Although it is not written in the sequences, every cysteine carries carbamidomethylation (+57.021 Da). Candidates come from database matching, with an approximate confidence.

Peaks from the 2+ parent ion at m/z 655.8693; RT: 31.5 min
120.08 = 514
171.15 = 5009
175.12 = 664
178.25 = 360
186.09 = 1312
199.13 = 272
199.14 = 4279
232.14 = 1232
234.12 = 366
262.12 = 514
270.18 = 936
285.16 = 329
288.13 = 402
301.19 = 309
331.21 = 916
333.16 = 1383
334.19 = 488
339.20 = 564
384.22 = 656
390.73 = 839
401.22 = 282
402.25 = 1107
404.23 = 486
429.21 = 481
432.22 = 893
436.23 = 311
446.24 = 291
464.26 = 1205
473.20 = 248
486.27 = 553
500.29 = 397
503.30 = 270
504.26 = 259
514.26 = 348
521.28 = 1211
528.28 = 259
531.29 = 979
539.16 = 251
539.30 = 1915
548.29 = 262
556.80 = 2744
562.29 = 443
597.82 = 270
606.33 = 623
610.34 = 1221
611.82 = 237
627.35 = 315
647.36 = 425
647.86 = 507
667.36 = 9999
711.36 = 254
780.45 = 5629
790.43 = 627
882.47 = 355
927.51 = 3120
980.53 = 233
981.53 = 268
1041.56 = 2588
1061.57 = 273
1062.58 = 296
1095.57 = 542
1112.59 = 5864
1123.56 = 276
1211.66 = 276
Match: VVANFLGAHAVGR
Certainty: 99%
Chemical formula: C59H95N19O15 | Calculated monoisotopic mass: 1309.7255 Da | Explained intensity: 89% | Backbone bonds with an ion: 12 of 12 | Protein match: Imidazolonepropionase (hutI, A0A2D3L8A2) | Position in protein: 176-188
Assigned peaks:
- imm(F), 120.08
- a2+, 171.15
- y1+, 175.12
- int. AN, 186.09
- b2+, 199.14
- y2+, 232.14
- int. NF-CO, 234.12
- int. NF, 262.12
- b3+, 270.18
- int. VAN, 285.16
- y3+, 331.21
- int. ANF, 333.16
- y7++, 334.19
- b4+, 384.22
- y8++, 390.73
- y4+, 402.25
- int. VANF, 432.22
- int. ANFL, 446.24
- y9++, 464.26
- a5+, 503.30
- b5-NH3+, 514.26
- y10++, 521.28
- b5+, 531.29
- y5+, 539.30
- y11-NH3++, 548.29
- y11++, 556.80
- y12-NH3++, 597.82
- y12++, 606.33
- y6+, 610.34
- b6-NH3+, 627.35
- p-NH3++, 647.36
- p-NH3++ M+1, 647.86
- y7+, 667.36
- y8+, 780.45
- y9+, 927.51
- b10+, 980.53
- b10+ M+1, 981.53
- y10+, 1041.56
- b11-NH3+, 1062.58
- y11-NH3+, 1095.57
- y11+, 1112.59
- y12+, 1211.66

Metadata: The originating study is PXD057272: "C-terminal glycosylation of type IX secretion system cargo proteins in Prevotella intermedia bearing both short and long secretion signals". The sample was sourced from Prevotella intermedia ATCC 25611 = DSM 20706. Recorded for this sample: strain: ATCC 25611; medium: brain-heart infusion and tryptic soy broth with hemin, vitamin K and cysteine; time: 24 h growth. The protein sample was treated with trypsin for digestion. Measured on Orbitrap Fusion Lumos.